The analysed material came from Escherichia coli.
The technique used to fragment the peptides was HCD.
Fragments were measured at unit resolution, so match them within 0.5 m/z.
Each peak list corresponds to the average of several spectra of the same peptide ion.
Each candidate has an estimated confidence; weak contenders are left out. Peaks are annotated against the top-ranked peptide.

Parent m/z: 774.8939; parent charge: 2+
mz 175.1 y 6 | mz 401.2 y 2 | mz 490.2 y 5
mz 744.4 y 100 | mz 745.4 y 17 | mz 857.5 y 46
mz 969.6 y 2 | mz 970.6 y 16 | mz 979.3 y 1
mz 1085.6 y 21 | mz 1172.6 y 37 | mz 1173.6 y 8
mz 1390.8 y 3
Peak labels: y1 (175.1), y6 (744.4), y6 iso1 (745.4), y7 (857.5), y8 (970.6), y9 (1085.6), y10 (1172.6), y10 iso1 (1173.6), y12 (1390.8)
Proposed peptides:
* ASAFSDILPSWAQR (very strong, 99%)
PTMs: none
Elemental formula: C70H105N19O21
Matched intensity: 96%
Cleavages seen: 7 of 13
Protein's organism: Escherichia coli